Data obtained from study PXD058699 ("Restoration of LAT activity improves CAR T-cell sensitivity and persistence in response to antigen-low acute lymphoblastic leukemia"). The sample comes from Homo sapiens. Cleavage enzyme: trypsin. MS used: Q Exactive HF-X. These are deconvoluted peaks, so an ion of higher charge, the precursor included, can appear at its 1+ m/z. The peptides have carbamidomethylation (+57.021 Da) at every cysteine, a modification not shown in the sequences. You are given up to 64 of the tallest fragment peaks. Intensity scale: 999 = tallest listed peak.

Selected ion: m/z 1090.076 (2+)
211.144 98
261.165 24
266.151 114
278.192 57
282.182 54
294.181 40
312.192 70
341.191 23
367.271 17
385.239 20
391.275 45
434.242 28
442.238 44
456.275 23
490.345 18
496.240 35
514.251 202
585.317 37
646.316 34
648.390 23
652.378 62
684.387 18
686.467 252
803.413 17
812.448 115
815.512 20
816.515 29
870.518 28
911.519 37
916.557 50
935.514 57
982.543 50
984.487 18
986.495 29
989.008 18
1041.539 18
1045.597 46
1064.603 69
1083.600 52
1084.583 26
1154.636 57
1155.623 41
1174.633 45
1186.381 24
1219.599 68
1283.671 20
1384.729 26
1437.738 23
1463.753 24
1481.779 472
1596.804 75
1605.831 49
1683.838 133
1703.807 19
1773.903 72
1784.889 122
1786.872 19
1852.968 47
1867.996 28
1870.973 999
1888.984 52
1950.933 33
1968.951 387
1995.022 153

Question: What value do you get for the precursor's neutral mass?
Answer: 2178.137 Da, which is the difference m/z − 1.00728 multiplied by 2.

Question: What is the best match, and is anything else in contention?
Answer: LAPITSDPTEATAVGAVEASFK[Label:2H(4)]
Posterior probability: 99%

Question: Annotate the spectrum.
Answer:
282.182,b3
294.181,PIT-H2O internal
312.192,PIT internal
385.239,y3
456.275,y4
514.251,PITSD internal
585.317,y5
684.387,y6
812.448,y8
911.519,y9
982.543,y10
989.008,y20-H2O 2+
1083.600,y11
1154.636,y12
1283.671,y13
1384.729,y14
1481.779,y15
1596.804,y16
1683.838,y17
1784.889,y18
1995.022,y20

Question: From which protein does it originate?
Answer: Pyruvate kinase PKM (PKM, P14618), residues 401 to 422.